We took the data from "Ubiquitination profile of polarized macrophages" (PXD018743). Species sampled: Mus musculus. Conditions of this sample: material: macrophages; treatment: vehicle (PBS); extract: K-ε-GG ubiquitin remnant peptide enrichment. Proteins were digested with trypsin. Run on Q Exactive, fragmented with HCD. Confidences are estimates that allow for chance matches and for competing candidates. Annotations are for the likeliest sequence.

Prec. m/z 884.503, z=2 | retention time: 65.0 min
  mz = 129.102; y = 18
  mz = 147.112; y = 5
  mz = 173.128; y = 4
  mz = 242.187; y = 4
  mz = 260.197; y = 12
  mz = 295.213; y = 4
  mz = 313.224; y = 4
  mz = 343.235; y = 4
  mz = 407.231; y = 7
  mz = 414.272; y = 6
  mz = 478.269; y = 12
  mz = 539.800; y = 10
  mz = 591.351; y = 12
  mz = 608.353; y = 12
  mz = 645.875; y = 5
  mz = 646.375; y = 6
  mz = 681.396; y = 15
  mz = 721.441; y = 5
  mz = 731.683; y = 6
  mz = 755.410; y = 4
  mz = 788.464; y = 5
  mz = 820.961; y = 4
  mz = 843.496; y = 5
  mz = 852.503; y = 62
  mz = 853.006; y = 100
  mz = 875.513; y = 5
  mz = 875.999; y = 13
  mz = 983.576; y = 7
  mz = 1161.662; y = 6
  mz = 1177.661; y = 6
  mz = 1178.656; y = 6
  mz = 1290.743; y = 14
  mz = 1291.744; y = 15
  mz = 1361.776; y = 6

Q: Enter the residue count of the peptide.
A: A total of 16 residues.

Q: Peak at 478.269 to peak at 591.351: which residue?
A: Here the gap is 113.082, a match for leucine or isoleucine (L/I) with its residue mass of 113.084.

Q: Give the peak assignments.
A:
y1-H2O: 129.102
y1: 147.112
y2-H2O: 242.187
y2: 260.197
b3-H2O: 295.213
b3: 313.224
y3-CH4SO: 343.235
y3: 407.231
b4: 414.272
y4: 478.269
b10(2+): 539.800
y5: 591.351
b6: 608.353
b12(2+): 645.875
b12(2+) 13C: 646.375
b13(2+): 681.396
b7: 721.441
parent-CH4SO(2+): 852.503
parent-CH4SO(2+) 13C: 853.006
parent-H2O(2+): 875.513
parent-NH3(2+): 875.999
y9-CH4SO: 983.576
b11: 1177.661
b11 13C: 1178.656
b12: 1290.743
b12 13C: 1291.744
b13: 1361.776

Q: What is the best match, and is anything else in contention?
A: KALTGHLEEVVLAM[Oxidation]LK
Reliability: very high
Not ruled out: nothing close

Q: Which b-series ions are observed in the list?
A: b3, b4, b6, b7, b10, b11, b12 and b13.

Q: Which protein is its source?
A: Annexin A1 (Anxa1, P10107), residues 98 to 113.

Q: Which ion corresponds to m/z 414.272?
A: m/z 414.272 is identified as b4, representing the first 4 residues (KALT), charge 1+.